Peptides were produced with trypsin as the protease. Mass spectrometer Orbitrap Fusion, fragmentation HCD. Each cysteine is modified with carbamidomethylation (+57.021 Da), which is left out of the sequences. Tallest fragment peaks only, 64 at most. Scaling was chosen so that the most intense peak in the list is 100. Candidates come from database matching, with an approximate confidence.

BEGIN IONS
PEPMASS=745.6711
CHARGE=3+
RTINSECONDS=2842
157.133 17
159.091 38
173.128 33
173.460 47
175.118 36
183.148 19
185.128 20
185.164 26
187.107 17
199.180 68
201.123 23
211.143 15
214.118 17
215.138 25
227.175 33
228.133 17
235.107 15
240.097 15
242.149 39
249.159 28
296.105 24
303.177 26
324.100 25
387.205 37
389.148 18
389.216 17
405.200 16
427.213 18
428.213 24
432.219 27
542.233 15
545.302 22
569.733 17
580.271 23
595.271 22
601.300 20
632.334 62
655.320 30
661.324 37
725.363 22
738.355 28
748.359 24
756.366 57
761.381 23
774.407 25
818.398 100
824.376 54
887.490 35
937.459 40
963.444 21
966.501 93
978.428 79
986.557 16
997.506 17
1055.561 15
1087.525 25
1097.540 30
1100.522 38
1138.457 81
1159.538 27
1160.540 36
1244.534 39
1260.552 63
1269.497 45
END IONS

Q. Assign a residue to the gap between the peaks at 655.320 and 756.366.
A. The gap is 101.046, which matches threonine (T), residue mass 101.048.

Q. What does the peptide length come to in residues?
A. 19 residues long.

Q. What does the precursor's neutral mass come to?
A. 2233.991 Da. Working: subtract the proton mass 1.00728 from the m/z, then multiply by 3.

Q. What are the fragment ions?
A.
- 175.118: y1 +R
- 303.177: y2 +Q
- 432.219: y3 +E
- 545.302: y4 +L
- 632.334: y5 +S
- 761.381: y6 +E
- 818.398: y7 +G
- 978.428: y8 +C
- 1138.457: y9 +C
- 569.733: y9²⁺
- 1269.497: y10 +M
- 542.233: b5
- 655.320: b6 +L
- 756.366: b7 +T
- 427.213: b8²⁺ +P
- 966.501: b9 +I
- 1097.540: b10 +M
- 738.355: b7-H2O

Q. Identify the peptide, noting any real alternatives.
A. AFEHGLTPIMCCGESLEQR [confident]

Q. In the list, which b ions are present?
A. b5, b6, b7, b8, b9 and b10.

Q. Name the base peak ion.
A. The peak at m/z 818.398 is y7: the last 7 residues (GESLEQR), charge 1+.